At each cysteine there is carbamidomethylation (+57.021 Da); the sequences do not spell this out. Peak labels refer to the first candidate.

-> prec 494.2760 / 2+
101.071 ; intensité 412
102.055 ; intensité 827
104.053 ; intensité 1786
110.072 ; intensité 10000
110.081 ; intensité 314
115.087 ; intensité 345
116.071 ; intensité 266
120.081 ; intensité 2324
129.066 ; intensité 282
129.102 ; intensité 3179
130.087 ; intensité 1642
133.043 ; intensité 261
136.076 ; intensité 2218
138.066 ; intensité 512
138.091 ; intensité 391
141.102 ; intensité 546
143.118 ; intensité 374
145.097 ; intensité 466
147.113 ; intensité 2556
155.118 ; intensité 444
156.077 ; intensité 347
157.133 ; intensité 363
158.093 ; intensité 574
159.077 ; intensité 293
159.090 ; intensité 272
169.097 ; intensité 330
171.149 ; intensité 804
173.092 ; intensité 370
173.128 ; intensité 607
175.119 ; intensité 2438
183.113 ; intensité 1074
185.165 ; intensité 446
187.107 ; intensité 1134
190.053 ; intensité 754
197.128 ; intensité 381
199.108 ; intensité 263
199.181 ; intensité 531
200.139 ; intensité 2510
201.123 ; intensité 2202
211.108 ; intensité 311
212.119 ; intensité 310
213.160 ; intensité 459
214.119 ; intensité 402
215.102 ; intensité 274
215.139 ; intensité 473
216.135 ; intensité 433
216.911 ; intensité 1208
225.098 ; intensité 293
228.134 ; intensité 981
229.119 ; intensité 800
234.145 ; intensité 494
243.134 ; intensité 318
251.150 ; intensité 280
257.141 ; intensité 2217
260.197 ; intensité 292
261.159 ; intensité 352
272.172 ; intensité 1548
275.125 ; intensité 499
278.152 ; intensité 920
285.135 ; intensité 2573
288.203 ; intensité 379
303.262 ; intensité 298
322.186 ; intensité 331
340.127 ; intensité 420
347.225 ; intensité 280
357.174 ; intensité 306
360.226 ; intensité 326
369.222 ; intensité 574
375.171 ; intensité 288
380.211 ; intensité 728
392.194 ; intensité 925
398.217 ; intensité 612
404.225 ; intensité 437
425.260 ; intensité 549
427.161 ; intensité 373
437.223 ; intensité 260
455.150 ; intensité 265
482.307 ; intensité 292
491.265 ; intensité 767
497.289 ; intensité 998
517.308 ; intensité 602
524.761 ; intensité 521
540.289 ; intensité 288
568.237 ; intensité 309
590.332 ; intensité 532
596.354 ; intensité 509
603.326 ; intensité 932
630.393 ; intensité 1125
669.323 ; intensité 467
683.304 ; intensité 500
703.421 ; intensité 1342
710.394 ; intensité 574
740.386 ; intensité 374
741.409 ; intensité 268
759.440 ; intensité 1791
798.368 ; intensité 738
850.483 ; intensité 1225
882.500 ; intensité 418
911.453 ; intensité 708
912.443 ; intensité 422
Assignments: 147.113 y1 +K, 278.152 y2 +M, 392.194 y3 +N, 491.265 y4 +V, 590.332 y5 +V, 703.421 y6 +L, 850.483 y7 +F, 285.135 b2 +HF, 398.217 b3 +L, 497.289 b4 +V, 596.354 b5 +V, 710.394 b6 +N, 129.102 y1-H2O, 130.087 y1-NH3, 375.171 y3-NH3, 380.211 b3-H2O, 257.141 a2, 360.226 int. FLV, 104.053 imm. M, 110.072 imm. H, 120.081 imm. F
Top hit: HFLVVNMK
Posterior probability: 99%
Modified residues: none
Chemical formula: C46H74N12O10S
Calculated monoisotopic mass: 986.5372 Da
Precursor mass error: +0.3 ppm
Bonds covered: 7 of 7
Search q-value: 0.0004
Neutral mass: 986.537 Da
Cleavage: one end was not made by the enzyme
Residues whose order the peaks leave open: none

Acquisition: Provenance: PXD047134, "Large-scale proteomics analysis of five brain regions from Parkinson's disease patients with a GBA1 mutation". Species: Homo sapiens. Recorded for this sample: material: brain tissue; clinical group: control. The proteins were cleaved with trypsin. Measured on Q Exactive HF (HCD).